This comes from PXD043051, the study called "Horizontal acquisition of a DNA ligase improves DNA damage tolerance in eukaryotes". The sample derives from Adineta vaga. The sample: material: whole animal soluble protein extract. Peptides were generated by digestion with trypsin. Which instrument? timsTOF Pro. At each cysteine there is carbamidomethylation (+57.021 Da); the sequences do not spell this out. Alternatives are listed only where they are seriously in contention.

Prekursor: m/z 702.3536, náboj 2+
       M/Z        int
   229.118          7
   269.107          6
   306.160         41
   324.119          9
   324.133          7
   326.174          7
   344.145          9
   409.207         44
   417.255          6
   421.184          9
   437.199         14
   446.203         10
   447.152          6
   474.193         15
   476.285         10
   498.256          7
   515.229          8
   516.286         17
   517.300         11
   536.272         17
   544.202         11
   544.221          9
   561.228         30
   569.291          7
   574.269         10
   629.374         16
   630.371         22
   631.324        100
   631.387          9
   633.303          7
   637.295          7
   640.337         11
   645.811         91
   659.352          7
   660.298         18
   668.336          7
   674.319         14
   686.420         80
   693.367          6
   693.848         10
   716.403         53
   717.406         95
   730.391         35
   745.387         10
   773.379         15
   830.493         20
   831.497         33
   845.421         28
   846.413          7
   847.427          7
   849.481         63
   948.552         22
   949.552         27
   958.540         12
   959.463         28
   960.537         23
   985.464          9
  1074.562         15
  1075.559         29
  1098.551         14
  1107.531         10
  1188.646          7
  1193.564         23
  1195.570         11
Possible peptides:
  IPSFNDVPLDMR: 99%
Mods: none
Molecular formula: C62H98N16O19S
Calculated monoisotopic mass: 1402.6915 Da
Precursor mass error: +0.8 ppm
Peak annotations:
m/z 306.160: y2 +MR
m/z 421.184: y3 +D
m/z 631.324: y5 +PL
m/z 730.391: y6 +V
m/z 845.421: y7 +D
m/z 959.463: y8 +N
m/z 1193.564: y10 +SF
m/z 645.811: y11++ +P
m/z 674.319: b6
m/z 773.379: b7 +V
m/z 1098.551: b10 +PLD
m/z 637.295: y11-NH3++
m/z 745.387: a7
m/z 693.848: parent-NH3++
m/z 446.203: int. PSFN
m/z 561.228: int. PSFND
m/z 660.298: int. PSFNDV